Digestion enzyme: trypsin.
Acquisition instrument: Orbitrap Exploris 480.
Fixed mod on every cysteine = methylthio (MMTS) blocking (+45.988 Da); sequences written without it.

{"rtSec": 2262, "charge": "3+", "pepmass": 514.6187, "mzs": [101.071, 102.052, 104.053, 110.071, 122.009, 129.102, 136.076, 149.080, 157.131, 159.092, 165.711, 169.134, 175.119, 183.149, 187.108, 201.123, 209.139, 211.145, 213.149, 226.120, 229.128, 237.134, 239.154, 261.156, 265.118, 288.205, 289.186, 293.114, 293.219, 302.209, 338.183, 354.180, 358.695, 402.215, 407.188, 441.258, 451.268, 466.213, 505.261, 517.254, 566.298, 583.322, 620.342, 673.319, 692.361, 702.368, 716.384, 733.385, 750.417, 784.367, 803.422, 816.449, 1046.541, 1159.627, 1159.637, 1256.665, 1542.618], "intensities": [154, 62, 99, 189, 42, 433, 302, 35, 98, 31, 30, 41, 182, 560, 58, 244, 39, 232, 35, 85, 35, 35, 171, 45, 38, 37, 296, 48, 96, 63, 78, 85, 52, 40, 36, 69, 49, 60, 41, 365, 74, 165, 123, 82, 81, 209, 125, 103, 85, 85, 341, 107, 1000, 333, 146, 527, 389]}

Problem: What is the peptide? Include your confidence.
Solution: TAIPLGSVSHQIYR
Estimated probability: 99%

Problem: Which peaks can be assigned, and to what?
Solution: 101.071 [imm(Q)], 110.071 [imm(H)], 136.076 [imm(Y)], 175.119 [y1], 338.183 [y2], 358.695 [y5++], 402.215 [y6++], 451.268 [y3], 716.384 [y5], 803.422 [y6], 1046.541 [y9], 1159.627 [y10], 1256.665 [y11]

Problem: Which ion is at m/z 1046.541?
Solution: That peak, m/z 1046.541, is y9: the last 9 residues (GSVSHQIYR), charge 1+.

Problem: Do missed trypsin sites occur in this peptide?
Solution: It has none.